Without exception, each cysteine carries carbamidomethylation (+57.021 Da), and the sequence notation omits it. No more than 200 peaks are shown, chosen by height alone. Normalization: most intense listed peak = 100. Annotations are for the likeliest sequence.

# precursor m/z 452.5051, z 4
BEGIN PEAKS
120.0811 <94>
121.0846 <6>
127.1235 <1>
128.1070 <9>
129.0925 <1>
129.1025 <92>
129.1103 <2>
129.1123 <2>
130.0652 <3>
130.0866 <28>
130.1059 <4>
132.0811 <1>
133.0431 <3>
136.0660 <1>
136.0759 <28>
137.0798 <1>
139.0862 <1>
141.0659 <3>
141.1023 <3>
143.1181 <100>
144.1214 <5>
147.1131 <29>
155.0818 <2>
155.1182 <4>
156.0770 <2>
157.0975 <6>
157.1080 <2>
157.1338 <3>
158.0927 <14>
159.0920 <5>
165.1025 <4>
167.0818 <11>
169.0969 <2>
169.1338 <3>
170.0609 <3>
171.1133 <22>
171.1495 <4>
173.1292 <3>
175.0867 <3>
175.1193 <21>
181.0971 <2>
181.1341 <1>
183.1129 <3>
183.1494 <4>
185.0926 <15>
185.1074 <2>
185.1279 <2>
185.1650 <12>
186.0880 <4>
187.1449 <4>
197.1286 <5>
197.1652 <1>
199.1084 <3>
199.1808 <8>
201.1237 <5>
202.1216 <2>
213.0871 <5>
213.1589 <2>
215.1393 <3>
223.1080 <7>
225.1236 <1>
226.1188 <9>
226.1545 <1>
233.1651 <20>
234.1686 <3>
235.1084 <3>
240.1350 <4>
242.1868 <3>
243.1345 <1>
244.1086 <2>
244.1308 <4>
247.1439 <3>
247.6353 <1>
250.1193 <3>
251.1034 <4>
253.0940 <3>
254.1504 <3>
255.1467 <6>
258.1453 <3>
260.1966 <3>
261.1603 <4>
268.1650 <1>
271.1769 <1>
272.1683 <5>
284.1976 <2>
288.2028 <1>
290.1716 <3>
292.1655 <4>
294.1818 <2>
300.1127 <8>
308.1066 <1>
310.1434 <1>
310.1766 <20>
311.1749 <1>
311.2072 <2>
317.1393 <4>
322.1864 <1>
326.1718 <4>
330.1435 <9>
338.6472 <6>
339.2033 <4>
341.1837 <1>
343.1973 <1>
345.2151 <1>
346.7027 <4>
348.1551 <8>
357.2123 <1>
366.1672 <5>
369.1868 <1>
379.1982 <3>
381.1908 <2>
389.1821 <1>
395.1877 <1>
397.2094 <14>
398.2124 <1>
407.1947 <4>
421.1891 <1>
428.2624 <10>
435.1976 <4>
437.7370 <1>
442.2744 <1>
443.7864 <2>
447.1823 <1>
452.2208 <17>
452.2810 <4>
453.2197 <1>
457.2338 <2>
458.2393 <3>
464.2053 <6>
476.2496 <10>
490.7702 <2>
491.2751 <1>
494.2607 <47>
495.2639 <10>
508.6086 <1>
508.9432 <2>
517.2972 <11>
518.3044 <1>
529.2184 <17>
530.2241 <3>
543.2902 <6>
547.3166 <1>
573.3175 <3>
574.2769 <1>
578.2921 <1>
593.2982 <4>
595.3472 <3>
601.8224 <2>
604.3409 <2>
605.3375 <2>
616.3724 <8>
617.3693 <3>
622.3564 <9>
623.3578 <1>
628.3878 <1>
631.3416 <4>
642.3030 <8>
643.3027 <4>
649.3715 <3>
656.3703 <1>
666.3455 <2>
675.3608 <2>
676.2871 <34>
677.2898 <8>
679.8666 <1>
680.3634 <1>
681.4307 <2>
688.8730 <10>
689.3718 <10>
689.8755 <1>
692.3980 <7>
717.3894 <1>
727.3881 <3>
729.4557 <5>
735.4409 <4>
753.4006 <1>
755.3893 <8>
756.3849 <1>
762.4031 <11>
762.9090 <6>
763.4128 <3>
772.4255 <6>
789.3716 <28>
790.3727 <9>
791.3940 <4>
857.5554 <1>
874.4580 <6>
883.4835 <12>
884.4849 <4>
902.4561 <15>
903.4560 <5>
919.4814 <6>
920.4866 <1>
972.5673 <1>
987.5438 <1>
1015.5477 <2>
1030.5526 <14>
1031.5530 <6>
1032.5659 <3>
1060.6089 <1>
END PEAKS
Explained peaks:
mz,ion
147.1131,y1 +K
310.1766,y2 +Y
397.2094,y3 +S
199.1084,y3^2
494.2607,y4 +P
247.6353,y4^2
622.3564,y5 +K
735.4409,y6 +L
1060.6089,y9 +PDI
688.8730,y11^2 +CR
762.4031,y12^2 +F
508.6086,y12^3
171.1133,b2 +GL
284.1976,b3 +L
129.1025,y1-H2O
130.0866,y1-NH3
292.1655,y2-H2O
379.1982,y3-H2O
476.2496,y4-H2O
604.3409,y5-H2O
679.8666,y11-H2O^2
680.3634,y11-NH3^2
753.4006,y12-H2O^2
143.1181,a2
157.0975,internal PS-CO
167.0818,internal PS-H2O
185.0926,internal PS
213.0871,internal PD
223.1080,internal SY-CO
226.1545,internal KP
233.1651,internal LF-CO
242.1868,internal LK
251.1034,internal SY
261.1603,internal LF
308.1066,internal FC
317.1393,internal CR
326.1718,internal PDI
330.1435,internal PSY-H2O
348.1551,internal PSY
369.1868,internal RPD
421.1891,internal LFC
464.2053,internal FCR
529.2184,internal CRPD
120.0811,immonium F
129.1123,immonium R
133.0431,immonium C(cam)
136.0759,immonium Y
121.0846,immonium F 13C
137.0798,immonium Y 13C
144.1214,a2 13C
234.1686,internal LF-CO 13C
398.2124,y3 13C
495.2639,y4 13C
508.9432,y12^3 13C
530.2241,internal CRPD 13C
623.3578,y5 13C
689.3718,y11^2 13C
689.8755,y11^2 13C2
762.9090,y12^2 13C
763.4128,y12^2 13C2
Possible peptides:
1. GLLFCRPDILKPSYK	confident
Mods: only the fixed ones | Calculated monoisotopic mass: 1805.9862 Da | Cleavages seen: 10 of 14 | Species: Treponema denticola | Residues whose order the peaks leave open: G1-L2, C5-R6, P7-I9

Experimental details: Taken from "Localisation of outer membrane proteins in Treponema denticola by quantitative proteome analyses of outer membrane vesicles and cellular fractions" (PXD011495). The sample derives from Treponema denticola ATCC 35405. Sample details: strain: ATCC 35405. Proteolysis was carried out with trypsin. Fragmentation: HCD; instrument: Q Exactive.